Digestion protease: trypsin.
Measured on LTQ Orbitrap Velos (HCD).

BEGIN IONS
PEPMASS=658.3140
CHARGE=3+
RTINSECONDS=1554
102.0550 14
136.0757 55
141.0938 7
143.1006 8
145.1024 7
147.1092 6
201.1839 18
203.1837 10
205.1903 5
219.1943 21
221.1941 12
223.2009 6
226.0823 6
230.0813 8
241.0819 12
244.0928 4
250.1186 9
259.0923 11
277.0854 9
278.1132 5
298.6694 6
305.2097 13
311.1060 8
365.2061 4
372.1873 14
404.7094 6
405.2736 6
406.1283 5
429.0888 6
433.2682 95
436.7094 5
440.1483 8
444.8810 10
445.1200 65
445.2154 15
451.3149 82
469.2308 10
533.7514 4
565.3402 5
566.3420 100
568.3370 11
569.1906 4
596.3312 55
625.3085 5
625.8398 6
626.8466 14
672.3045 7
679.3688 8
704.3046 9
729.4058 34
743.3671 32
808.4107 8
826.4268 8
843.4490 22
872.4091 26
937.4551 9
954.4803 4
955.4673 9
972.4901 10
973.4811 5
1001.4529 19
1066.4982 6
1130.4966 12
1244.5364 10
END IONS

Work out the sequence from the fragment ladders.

Precursor m/z 658.3140 at 3+ works out to 1971.920 Da neutral mass.

Reading from the C-terminal end, the y series starts at water plus a proton (19.018):
y1 451.3149: +432.2971 = K(+304.21)
y2 566.3420: +115.0271 = D
y3 729.4058: +163.0638 = Y
y4 843.4490: +114.0432 = N
y5 972.4901: +129.0411 = E
Gap between the last y ion and the whole peptide (MH+): 1000.44 = an open gap

Beginning at a proton (1.007), read the b ions from the N-terminus:
b1 433.2682: +432.2609 = Q with the terminal +304.21
b2 596.3312: +163.0630 = Y
b3 743.3671: +147.0359 = M(+15.99)
b4 872.4091: +129.0420 = E
b5 1001.4529: +129.0438 = E
b6 1130.4966: +129.0437 = E
b7 1244.5364: +114.0398 = N
From: last b ion; to: whole peptide (MH+ - H2O); difference: 710.38 = an open gap

The matched sequence, [iTRAQ8plex]-QYM[Oxidation]EEENYDK[iTRAQ8plex], has a theoretical mass of 1971.935 Da.

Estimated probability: 0.90
Explained peaks: y1 = 451.3149 | y2 = 566.3420 | y3 = 729.4058 | y3^2+ = 365.2061 | y4 = 843.4490 | y5 = 972.4901 | b1 = 433.2682 | b2 = 596.3312 | b3 = 743.3671 | b4 = 872.4091 | b5 = 1001.4529 | b6 = 1130.4966 | b7 = 1244.5364 | y4-NH3 = 826.4268 | y5-H2O = 954.4803 | y5-NH3 = 955.4673 | b3-CH4SO = 679.3688 | b4-CH4SO = 808.4107 | b5-CH4SO = 937.4551 | b6-CH4SO = 1066.4982 | a1 = 405.2736 | a2 = 568.3370 | internal EN-H2O = 226.0823 | internal EE-H2O = 241.0819 | internal EN = 244.0928 | internal NY-CO = 250.1186 | internal EE = 259.0923 | internal M[Oxidation]E = 277.0854 | internal NY = 278.1132 | internal YM[Oxidation] = 311.1060 | internal M[Oxidation]EE = 406.1283 | internal YM[Oxidation]E = 440.1483 | internal YM[Oxidation]EE = 569.1906 | E immonium = 102.0550 | Y immonium = 136.0757 | whole tag = 305.2097 | y5 13C = 973.4811